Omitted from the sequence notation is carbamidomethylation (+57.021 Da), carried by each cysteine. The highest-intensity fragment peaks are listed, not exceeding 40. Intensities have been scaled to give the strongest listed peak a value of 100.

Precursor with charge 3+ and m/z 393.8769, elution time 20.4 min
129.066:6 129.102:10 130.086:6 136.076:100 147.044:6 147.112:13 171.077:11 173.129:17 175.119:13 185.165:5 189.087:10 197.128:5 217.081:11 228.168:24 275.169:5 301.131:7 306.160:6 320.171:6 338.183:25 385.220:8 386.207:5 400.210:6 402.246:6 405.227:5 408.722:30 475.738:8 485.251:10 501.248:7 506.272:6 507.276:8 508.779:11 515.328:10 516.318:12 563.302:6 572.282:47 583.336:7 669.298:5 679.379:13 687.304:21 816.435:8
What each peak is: 129.102 y1-H2O, 130.086 y1-NH3, 136.076 immonium Y, 147.112 y1, 275.169 y2, 301.131 int HY, 320.171 int SIH-H2O, 338.183 int SIH, 385.220 y3-H2O, 386.207 y3-NH3, 400.210 y6-NH3++, 408.722 y6++, 501.248 b4, 508.779 y8++, 516.318 y4, 679.379 y5, 816.435 y6
ID: YSIHYIQQK
Match confidence: firm, 99%
PTMs: none | Formula: C55H82N14O15 | Calculated mass: 1178.6084 Da | Error: +0.4 ppm | Matched intensity: 52% | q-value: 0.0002 | From protein: Lysosomal Pro-X carboxypeptidase (PRCP, F6UJZ8) | Residues: 48-56 | Order not shown by the fragments: S2-I3, I6-Q7

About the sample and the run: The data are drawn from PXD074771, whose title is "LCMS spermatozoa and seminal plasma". The origin of the sample is Equus caballus. Ejaculates separated into seminal plasma and sperm pellet; proteins digested and analysed by Vanquish nanoLC with Orbitrap Exploris 240 in DDA mode; Sequest HT search against horse UniProt proteome, 1% FDR. Digestion enzyme: trypsin. Dissociation method: HCD.